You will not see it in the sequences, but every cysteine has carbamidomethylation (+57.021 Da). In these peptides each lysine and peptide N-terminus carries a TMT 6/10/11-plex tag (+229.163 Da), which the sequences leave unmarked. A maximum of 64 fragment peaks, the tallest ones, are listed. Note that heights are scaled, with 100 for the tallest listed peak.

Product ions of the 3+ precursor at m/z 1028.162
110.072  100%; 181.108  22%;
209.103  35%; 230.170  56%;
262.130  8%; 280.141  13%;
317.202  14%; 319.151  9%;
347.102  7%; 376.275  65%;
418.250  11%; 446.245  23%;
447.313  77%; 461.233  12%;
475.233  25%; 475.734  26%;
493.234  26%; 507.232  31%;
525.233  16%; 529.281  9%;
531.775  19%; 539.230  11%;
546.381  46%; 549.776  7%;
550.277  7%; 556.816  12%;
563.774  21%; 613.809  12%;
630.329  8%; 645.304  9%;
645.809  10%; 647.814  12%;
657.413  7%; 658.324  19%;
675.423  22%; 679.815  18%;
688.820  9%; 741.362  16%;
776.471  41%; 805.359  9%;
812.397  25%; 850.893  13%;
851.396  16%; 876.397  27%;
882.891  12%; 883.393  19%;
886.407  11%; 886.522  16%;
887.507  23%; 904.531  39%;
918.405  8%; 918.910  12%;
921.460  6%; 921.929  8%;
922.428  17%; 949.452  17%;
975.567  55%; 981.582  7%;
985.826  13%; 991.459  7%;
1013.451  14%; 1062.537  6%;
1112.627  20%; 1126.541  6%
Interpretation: SEM[Oxidation]EM[Oxidation]AHLYSLCDAAHAQTEVAK [99%]
PTMs: oxidation on M3 and oxidation on M5
Elemental formula: C124[13C]8H210N32[15N]2O44S3
Matched intensity: 62%
Bond coverage: 11 of 22
Observed mass: 3081.464 Da
Fragment ions: 110.072 is Imm-H, 447.313 is y2, 376.275 is y1, 230.170 is intact tag, 975.567 is y7, 546.381 is y3, 776.471 is y5, 904.531 is y6, 209.103 is int AH, 876.397 is b6-CH4SO, 446.245 is b2, 887.507 is y6-NH3, 675.423 is y4, 181.108 is int AH-CO, 1112.627 is y8, 658.324 is b4-CH4SO, 886.522 is y6-H2O, 317.202 is b1, 1013.451 is b7-CH4SO, 280.141 is int AAH, 556.816 is y8++, 418.250 is a2, 539.230 is b7++, 805.359 is b5-CH4SO, 529.281 is b3-CH4SO, 657.413 is y4-H2O, 347.102 is int CDA, 1126.541 is b8-CH4SO

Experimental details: The sample originates from Mus musculus. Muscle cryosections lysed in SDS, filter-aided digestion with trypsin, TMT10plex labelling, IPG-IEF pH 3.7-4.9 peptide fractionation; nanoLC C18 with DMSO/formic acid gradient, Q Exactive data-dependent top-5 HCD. Conditions of this sample: strain: C57BL/6 background; material: tibialis anterior muscle; health: mixed: healthy and Duchenne muscular dystrophy models; multiplexed genotypes: wild type, mdx, mdx52 (3 mice each); fraction: IEF fraction 63. The peptides result from digestion with trypsin. Acquired on Q Exactive with HCD.